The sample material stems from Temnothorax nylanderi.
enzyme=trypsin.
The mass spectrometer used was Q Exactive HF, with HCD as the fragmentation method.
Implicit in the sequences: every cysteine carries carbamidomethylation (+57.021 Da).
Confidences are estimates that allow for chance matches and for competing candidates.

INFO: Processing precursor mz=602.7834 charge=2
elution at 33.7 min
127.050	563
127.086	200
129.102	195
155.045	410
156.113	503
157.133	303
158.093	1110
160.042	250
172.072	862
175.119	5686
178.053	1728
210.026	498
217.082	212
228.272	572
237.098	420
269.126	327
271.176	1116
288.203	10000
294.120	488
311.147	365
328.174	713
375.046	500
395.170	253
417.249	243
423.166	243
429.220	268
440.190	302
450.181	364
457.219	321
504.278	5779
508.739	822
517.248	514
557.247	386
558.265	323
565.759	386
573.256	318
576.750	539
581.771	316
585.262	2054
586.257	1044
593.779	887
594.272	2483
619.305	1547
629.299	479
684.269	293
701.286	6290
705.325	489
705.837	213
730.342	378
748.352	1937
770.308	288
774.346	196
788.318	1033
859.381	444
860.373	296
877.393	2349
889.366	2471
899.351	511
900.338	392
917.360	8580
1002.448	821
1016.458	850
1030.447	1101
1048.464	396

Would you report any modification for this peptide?
Nope.

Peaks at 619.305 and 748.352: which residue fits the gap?
The difference is 129.047, which corresponds to glutamate (E), residue mass 129.043.

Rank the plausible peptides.
GNREEDSEIR (high)

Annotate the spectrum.
175.119 y1, 288.203 y2, 417.249 y3, 504.278 y4, 619.305 y5, 748.352 y6, 877.393 y7, 517.248 y8++, 172.072 b2, 328.174 b3, 457.219 b4, 586.257 b5, 701.286 b6, 788.318 b7, 917.360 b8, 1030.447 b9, 158.093 y1-NH3, 271.176 y2-NH3, 730.342 y6-H2O, 859.381 y7-H2O, 860.373 y7-NH3, 1016.458 y8-NH3, 508.739 y8-NH3++, 565.759 y9-NH3++, 155.045 b2-NH3, 311.147 b3-NH3, 440.190 b4-NH3, 770.308 b7-H2O, 899.351 b8-H2O, 900.338 b8-NH3, 450.181 b8-H2O++, 429.220 a4, 558.265 a5, 889.366 a8, 1002.448 a9, 593.779 precursor-H2O++, 594.272 precursor-NH3++, 217.082 internal-SE

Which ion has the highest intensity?
Assignment for m/z 288.203: y2, i.e. the last 2 residues (IR), charge 1+.

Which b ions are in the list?
b2, b3, b4, b5, b6, b7, b8 and b9.

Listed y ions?
y1, y2, y3, y4, y5, y6, y7 and y8.